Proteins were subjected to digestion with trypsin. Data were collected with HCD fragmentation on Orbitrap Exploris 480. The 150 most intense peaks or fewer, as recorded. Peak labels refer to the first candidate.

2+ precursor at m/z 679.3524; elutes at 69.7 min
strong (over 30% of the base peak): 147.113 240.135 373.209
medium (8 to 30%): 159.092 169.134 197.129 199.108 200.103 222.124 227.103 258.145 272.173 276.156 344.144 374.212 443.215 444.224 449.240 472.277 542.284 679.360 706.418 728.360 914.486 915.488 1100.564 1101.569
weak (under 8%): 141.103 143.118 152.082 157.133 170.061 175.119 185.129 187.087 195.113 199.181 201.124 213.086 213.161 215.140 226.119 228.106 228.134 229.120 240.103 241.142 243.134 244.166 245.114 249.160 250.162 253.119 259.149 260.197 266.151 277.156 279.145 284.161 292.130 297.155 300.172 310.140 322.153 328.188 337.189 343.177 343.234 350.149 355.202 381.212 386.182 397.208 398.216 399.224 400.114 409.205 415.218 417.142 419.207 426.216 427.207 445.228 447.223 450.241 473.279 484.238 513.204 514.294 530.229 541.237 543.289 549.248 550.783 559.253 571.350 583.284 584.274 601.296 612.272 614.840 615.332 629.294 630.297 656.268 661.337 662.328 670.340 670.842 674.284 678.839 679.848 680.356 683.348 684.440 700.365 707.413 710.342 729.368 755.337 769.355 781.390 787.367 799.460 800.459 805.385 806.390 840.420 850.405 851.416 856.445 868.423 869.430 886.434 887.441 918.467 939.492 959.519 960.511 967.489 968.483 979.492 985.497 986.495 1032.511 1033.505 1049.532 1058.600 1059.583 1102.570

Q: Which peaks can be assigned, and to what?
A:
147.113: y1 +K
276.156: y2 +E
373.209: y3 +P
472.277: y4 +V
571.350: y5 +V
684.440: y6 +L
799.460: y7 +D
914.486: y8 +N(deam)
1100.564: y9 +W
550.783: y9 2+
614.840: y10 2+ +K
258.145: b2 +EK
444.224: b3 +W
559.253: b4 +N(deam)
674.284: b5 +D
787.367: b6 +L
886.434: b7 +V
985.497: b8 +V
355.202: y3-H2O
240.135: b2-H2O
426.216: b3-H2O
541.237: b4-H2O
656.268: b5-H2O
769.355: b6-H2O
868.423: b7-H2O
967.489: b8-H2O
670.340: precursor-H2O 2+
679.360: precursor 2+
169.134: int. VP-CO
197.129: int. VP
199.108: int. PE-CO
201.124: int. DL-CO
213.161: int. LV
227.103: int. PE
229.120: int. DL
328.188: int. DLV
344.144: int. N(deam)DL
417.142: int. WN(deam)D
443.215: int. N(deam)DLV
530.229: int. WN(deam)DL
159.092: imm. W
228.106: int. PE isotope
259.149: b2 isotope
374.212: y3 isotope
445.228: b3 isotope
473.279: y4 isotope
670.842: precursor-H2O 2+ isotope
800.459: y7 isotope
869.430: b7-H2O isotope
887.441: b7 isotope
915.488: y8 isotope
986.495: b8 isotope
1101.569: y9 isotope
1102.570: y9 2nd isotope

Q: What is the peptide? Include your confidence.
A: EKWN(deam)DLVVPEK
Confidence: 0.99

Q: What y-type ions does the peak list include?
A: y1, y2, y3, y4, y5, y6, y7, y8, y9 and y10.

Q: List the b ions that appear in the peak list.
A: b2, b3, b4, b5, b6, b7 and b8.

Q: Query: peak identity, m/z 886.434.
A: m/z 886.434 is b7: the first 7 residues (EKWNDLV), charge 1+.

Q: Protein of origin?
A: Apolipophorins (A0A8R2AHC4), residues 2595 to 2605 (not unique: other genes encoding it, 2).